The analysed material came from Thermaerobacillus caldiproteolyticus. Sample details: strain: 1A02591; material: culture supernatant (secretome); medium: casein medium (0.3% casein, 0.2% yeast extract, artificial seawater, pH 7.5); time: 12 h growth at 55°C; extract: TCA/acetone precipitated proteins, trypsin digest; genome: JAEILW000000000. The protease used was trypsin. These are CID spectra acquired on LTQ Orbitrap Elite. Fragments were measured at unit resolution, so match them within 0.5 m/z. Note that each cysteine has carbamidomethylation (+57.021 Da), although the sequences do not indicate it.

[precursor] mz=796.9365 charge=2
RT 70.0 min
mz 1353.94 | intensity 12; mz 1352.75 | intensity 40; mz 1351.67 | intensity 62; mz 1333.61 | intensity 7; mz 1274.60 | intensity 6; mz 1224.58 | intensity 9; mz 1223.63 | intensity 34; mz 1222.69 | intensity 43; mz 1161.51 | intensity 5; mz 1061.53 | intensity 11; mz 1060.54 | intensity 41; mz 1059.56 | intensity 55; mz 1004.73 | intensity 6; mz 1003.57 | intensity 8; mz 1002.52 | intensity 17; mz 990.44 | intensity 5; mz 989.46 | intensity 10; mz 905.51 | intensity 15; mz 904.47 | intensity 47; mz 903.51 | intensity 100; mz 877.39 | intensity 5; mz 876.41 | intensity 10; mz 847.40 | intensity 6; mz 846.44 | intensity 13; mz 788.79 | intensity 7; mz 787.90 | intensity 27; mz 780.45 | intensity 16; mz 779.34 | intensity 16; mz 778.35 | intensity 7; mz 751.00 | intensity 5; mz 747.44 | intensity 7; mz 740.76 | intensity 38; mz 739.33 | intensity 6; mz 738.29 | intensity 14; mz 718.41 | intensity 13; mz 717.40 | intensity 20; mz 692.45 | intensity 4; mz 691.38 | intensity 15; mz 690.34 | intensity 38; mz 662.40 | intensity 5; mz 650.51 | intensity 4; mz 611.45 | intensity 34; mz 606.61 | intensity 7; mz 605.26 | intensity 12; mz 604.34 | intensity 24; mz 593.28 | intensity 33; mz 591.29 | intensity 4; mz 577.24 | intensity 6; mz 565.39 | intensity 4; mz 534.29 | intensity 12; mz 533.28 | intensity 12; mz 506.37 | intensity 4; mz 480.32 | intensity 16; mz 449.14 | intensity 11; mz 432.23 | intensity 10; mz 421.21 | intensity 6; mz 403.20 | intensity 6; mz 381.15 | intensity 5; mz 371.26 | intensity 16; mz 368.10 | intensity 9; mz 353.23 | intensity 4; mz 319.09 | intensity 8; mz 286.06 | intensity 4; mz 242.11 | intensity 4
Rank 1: IKEYGVGEIATLSGR
Posterior probability: 99%
Chemical formula: C70H117N19O23 | Calculated monoisotopic mass: 1591.8570 Da | Precursor mass error: +0.9 ppm | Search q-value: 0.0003 | Protein: 2,3-bisphosphoglycerate-independent phosphoglycerate mutase (gpmI, A0A7W0C0R1) | Protein's organism: Thermaerobacillus caldiproteolyticus | Precursor neutral mass: 1591.858 Da | Residues whose order the peaks leave open: S13-R15
Fragment annotation: 242.11 (b2), 319.09 (y3), 353.23 (b3-H2O), 371.26 (b3), 432.23 (y4), 506.37 (a4), 533.28 (y5), 534.29 (b4), 591.29 (b5), 604.34 (y6), 605.26 (y6+i), 662.40 (a6), 690.34 (b6), 691.38 (b6+i), 717.40 (y7), 740.76 (y14(2+)), 747.44 (b7), 787.90 (parent-H2O(2+)), 846.44 (y8), 847.40 (y8+i), 876.41 (b8), 877.39 (b8+i), 903.51 (y9), 904.47 (y9+i), 989.46 (b9), 990.44 (b9+i), 1002.52 (y10), 1003.57 (y10+i), 1059.56 (y11), 1161.51 (b11), 1222.69 (y12), 1223.63 (y12+i), 1274.60 (b12), 1333.61 (y13-H2O), 1351.67 (y13), 1352.75 (y13+i)